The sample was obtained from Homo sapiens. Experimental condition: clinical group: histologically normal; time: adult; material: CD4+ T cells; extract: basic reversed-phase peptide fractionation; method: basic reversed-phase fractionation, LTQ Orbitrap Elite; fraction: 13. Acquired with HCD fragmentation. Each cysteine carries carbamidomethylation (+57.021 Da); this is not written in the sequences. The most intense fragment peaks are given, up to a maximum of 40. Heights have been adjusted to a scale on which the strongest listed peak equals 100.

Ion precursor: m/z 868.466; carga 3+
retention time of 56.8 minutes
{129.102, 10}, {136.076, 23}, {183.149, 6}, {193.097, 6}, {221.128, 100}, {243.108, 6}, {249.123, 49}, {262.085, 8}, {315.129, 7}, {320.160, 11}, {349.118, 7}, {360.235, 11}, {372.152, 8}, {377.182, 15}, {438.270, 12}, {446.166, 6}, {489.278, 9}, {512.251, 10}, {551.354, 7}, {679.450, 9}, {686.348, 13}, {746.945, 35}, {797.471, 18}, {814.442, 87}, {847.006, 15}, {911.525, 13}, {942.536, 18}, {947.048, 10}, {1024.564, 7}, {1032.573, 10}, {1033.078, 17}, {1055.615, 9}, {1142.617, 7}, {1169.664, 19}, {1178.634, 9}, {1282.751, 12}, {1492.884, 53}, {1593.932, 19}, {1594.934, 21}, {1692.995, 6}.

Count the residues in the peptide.
24 residues in total.

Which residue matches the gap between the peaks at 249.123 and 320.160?
The spacing comes out at 71.037. That corresponds to alanine (A), residue mass 71.037.

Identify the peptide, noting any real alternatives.
TFAGYGNAEVTPLLNLKPVEEGRK (99%)

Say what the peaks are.
129.102	y1-H2O+
136.076	imm(Y)
221.128	a2+
243.108	int GNA
249.123	b2+
315.129	int NAE
320.160	b3+
360.235	y3+
372.152	int GNAE
377.182	b4+
438.270	int PLLN
489.278	y4+
551.354	int PLLNL
679.450	int PLLNLK
746.945	y13++
797.471	y14++
814.442	y7+
847.006	y15++
911.525	y16++
942.536	y8+
947.048	y17++
1032.573	y19++
1033.078	y19++ M+1
1055.615	y9+
1142.617	y21++
1169.664	y10+
1282.751	y11+
1492.884	y13+
1593.932	y14+
1594.934	y14+ M+1
1692.995	y15+

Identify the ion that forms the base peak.
You are looking at a2+ at m/z 221.128, which corresponds to the first 2 residues (TF), charge 1+, minus CO.

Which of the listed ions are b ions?
b2, b3 and b4.

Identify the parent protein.
Survival of motor neuron-related-splicing factor 30 (SMNDC1, O75940), residues 107 to 130.

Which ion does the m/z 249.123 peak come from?
m/z 249.123 represents b2+, namely the first 2 residues (TF), charge 1+.